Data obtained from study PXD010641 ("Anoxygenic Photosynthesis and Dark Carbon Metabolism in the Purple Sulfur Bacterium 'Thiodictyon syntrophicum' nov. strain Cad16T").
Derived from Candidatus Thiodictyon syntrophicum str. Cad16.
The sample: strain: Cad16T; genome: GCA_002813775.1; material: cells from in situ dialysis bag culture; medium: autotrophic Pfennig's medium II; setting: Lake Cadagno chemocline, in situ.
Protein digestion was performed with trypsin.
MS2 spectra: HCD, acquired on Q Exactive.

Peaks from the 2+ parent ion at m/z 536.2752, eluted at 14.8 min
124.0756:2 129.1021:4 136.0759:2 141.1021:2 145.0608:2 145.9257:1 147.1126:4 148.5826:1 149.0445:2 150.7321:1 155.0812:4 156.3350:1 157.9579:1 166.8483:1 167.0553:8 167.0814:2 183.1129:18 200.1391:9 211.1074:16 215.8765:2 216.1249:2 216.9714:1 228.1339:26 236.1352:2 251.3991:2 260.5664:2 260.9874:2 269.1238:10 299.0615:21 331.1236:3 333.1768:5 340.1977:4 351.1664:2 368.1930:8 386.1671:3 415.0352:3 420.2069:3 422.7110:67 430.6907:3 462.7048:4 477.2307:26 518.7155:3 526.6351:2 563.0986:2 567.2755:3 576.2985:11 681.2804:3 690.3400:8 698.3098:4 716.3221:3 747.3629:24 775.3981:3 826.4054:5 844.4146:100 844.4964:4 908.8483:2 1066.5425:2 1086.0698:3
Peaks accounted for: 147.1126 (y1 +K) | 333.1768 (y3 +GE) | 420.2069 (y4 +S) | 477.2307 (y5 +G) | 576.2985 (y6 +V) | 690.3400 (y7 +N) | 747.3629 (y8 +G) | 844.4146 (y9 +P) | 422.7110 (y9++) | 228.1339 (b2 +IN) | 129.1021 (y1-H2O) | 826.4054 (y9-H2O) | 211.1074 (b2-NH3) | 200.1391 (a2) | 145.0608 (int GS) | 155.0812 (int PG) | 269.1238 (int NPG) | 331.1236 (int GSGE) | 368.1930 (int PGNV)
Top candidate: INPGNVGSGEK [confident, 99%]
Molecular formula: C44H74N14O17 | Theoretical neutral mass: 1070.5356 Da | Cleavages seen: 8 of 10 | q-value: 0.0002 | Source protein: 4-hydroxy-3-methylbut-2-en-1-yl diphosphate synthase (flavodoxin) (ispG, A0A2K8UFX0) | Residues: 120-130 | Taxon: Candidatus Thiodictyon | Observed mass: 1070.536 Da | Residues whose order the peaks leave open: I1-N2, G9-E10